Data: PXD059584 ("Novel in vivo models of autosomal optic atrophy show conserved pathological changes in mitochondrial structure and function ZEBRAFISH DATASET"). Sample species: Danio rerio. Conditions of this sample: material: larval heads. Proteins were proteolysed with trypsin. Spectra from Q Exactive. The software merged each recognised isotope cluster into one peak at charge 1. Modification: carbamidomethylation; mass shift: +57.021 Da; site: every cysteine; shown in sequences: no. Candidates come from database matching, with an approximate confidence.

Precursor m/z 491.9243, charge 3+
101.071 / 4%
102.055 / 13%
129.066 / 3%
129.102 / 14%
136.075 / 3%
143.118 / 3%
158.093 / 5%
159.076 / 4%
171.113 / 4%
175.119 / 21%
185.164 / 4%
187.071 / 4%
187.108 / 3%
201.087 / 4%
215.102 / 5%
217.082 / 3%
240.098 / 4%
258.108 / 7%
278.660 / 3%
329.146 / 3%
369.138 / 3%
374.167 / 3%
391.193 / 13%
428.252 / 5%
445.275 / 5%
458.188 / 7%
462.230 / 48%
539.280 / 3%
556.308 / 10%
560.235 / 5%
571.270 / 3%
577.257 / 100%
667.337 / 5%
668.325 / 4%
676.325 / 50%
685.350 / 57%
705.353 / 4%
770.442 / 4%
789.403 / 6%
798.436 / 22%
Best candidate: KVAEQELVDASER, 99%
Mods: none | Calculated mass: 1472.7471 Da | Share of listed intensity explained: 92% | Cleavages seen: 8 of 12 | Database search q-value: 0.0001
Fragment ions:
101.071 / 4% <immonium Q>
102.055 / 13% <immonium E>
129.066 / 3% <n/a>
129.102 / 14% <n/a>
136.075 / 3% <n/a>
143.118 / 3% <internal-VA-CO>
158.093 / 5% <y1-NH3>
159.076 / 4% <internal-AS>
171.113 / 4% <internal-VA>
175.119 / 21% <y1>
185.164 / 4% <n/a>
187.071 / 4% <internal-DA>
187.108 / 3% <internal-VD-CO>
201.087 / 4% <internal-AE>
215.102 / 5% <internal-VD>
217.082 / 3% <internal-SE>
240.098 / 4% <internal-EQ-H2O>
258.108 / 7% <internal-EQ>
278.660 / 3% <b5^2>
329.146 / 3% <internal-AEQ>
369.138 / 3% <n/a>
374.167 / 3% <y3-NH3>
391.193 / 13% <y3>
428.252 / 5% <b4>
445.275 / 5% <n/a>
458.188 / 7% <internal-AEQE>
462.230 / 48% <y4>
539.280 / 3% <b5-NH3>
556.308 / 10% <b5>
560.235 / 5% <y5-NH3>
571.270 / 3% <n/a>
577.257 / 100% <y5>
667.337 / 5% <b6-H2O>
668.325 / 4% <b6-NH3>
676.325 / 50% <y6>
685.350 / 57% <b6>
705.353 / 4% <n/a>
770.442 / 4% <a7>
789.403 / 6% <y7>
798.436 / 22% <b7>